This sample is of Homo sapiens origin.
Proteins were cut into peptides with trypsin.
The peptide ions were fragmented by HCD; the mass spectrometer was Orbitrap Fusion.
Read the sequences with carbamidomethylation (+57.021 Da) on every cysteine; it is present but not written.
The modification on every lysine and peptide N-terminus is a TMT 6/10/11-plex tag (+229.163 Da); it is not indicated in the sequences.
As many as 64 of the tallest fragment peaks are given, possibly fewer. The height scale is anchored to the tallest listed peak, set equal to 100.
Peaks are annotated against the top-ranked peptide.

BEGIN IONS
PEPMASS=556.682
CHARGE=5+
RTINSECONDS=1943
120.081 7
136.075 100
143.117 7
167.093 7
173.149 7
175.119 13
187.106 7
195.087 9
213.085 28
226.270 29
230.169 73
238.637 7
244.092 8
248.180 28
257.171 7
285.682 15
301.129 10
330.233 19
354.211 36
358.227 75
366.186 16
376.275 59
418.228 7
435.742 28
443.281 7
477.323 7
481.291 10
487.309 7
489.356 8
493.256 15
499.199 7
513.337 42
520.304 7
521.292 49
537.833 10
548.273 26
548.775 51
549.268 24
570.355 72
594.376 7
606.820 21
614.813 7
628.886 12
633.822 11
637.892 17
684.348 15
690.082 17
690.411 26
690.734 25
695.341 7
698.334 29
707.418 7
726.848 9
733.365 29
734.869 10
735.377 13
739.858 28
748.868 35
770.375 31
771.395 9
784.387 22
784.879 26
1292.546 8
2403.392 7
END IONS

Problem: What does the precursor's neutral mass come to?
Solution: 2778.374 Da. Working: subtract the proton mass 1.00728 from the m/z, then multiply by 5.

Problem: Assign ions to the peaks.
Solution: 376.28 = y1 +K, 513.34 = y2 +H, 257.17 = y2^2+, 570.36 = y3 +G, 285.68 = y3^2+, 707.42 = y4 +H, 354.21 = y4^2+, 435.74 = y5^2+ +Y, 493.26 = y6^2+ +D, 606.82 = y8^2+ +VQ, 358.23 = b1 +Q, 521.29 = b2 +Y, 733.37 = b4 +PD, 633.82 = b8^2+, 698.33 = b9^2+ +E, 748.87 = b10^2+ +T, 784.39 = b11^2+ +A, 548.27 = y7-H2O^2+, 548.78 = y7-NH3^2+, 684.35 = y10-NH3^2+, 739.86 = b10-H2O^2+, 330.23 = a1, 167.09 = HG-CO internal, 195.09 = HG internal, 213.09 = PD internal, 244.09 = QD internal, 301.13 = YH internal, 136.08 = imm(Y), 230.17 = whole tag

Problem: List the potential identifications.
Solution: QYPDVYRDETAVQDYHGHK
Conf.: very high, 99%
Close rivals: none